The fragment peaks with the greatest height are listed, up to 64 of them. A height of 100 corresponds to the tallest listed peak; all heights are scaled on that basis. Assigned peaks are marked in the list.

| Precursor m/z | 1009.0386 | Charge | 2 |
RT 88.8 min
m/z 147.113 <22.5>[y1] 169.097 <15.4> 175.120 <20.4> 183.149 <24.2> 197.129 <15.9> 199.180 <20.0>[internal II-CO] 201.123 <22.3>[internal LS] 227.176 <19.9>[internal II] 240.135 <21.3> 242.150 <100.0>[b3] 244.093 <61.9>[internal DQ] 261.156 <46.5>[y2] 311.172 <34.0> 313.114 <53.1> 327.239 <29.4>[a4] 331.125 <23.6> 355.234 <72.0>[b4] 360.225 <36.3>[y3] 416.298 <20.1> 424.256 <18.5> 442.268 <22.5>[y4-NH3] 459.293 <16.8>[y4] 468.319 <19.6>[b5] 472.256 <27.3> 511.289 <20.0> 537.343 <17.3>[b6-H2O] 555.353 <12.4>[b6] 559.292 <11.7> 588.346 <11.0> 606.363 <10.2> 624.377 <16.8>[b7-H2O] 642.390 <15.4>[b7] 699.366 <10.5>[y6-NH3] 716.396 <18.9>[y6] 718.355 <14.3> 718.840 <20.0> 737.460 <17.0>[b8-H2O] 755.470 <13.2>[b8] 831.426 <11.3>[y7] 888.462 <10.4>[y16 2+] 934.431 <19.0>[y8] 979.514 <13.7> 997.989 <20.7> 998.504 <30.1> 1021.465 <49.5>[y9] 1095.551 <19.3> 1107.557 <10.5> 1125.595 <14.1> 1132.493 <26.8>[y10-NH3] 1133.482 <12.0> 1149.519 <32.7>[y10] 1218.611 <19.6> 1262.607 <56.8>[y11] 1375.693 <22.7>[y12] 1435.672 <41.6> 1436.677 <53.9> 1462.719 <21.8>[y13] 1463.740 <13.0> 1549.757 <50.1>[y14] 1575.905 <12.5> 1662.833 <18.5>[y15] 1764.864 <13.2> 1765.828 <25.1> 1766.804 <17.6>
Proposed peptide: GAIILSSLLQSCDQEVVNK (confidence 99%)
Mods: none; Formula: C86H149N23O30S; Theoretical neutral mass: 2016.0561 Da; Error: +3.2 ppm; Matched intensity: 58%; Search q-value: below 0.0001; From protein: Pumilio homolog 3 (Pum3, Q8BKS9); Protein's organism: Mus musculus; Neutral mass: 2016.063 Da

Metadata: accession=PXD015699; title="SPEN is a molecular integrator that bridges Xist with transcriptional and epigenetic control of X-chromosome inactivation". The sample is from Mus musculus. Proteins were digested with trypsin. Recorded with HCD fragmentation (instrument: Q Exactive HF-X).